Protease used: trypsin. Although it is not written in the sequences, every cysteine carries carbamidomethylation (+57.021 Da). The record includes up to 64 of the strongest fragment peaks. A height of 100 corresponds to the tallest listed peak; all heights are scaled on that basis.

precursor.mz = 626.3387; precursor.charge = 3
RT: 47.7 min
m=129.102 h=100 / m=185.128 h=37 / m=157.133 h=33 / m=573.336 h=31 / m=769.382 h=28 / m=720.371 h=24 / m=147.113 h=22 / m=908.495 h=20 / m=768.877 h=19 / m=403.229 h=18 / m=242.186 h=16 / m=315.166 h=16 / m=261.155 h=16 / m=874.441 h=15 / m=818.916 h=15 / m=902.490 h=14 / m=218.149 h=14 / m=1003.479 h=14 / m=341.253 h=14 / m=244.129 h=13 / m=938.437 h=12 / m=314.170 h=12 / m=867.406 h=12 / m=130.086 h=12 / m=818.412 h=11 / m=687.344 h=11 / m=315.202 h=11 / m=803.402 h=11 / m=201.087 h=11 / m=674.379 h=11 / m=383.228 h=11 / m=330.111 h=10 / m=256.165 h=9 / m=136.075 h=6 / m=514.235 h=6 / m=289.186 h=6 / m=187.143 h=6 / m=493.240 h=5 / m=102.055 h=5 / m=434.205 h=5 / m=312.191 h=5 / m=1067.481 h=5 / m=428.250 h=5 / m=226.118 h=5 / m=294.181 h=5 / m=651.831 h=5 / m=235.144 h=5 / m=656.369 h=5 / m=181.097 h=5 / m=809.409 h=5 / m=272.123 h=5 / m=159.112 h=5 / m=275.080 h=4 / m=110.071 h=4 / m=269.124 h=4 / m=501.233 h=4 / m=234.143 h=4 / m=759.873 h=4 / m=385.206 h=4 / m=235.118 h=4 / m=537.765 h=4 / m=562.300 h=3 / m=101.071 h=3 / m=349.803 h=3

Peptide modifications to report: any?
None.

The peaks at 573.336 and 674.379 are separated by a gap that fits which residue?
The match is threonine (T): gap 101.043, residue mass 101.048.

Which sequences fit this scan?
LKVYAGAEHPHTAQINK
P(correct): 85%
Lower-ranked matches: other (prob. 15%)

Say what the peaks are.
y1 +K (147.113) | y2 +N (261.155) | y5 +AQI (573.336) | y6 +T (674.379) | y8 +PH (908.495) | y12²⁺ (651.831) | y13²⁺ +A (687.344) | y14²⁺ +Y (768.877) | y15²⁺ +V (818.412) | b2 +LK (242.186) | b3 +V (341.253) | y1-H2O (129.102) | y1-NH3 (130.086) | y2-NH3 (244.129) | y6-H2O (656.369) | y14-H2O²⁺ (759.873) | y15-H2O²⁺ (809.409) | immonium Q (101.071) | immonium E (102.055) | immonium H (110.071) | immonium Y (136.075) | y14²⁺ iso1 (769.382) | y15²⁺ iso1 (818.916)

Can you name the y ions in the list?
y1, y2, y5, y6, y8, y12, y13, y14 and y15.

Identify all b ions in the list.
b2 and b3.

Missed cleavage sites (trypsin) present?
Yes, 1: after K2.

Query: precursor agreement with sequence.
From the calculated m/z, 626.3391, an error of -0.7 ppm follows.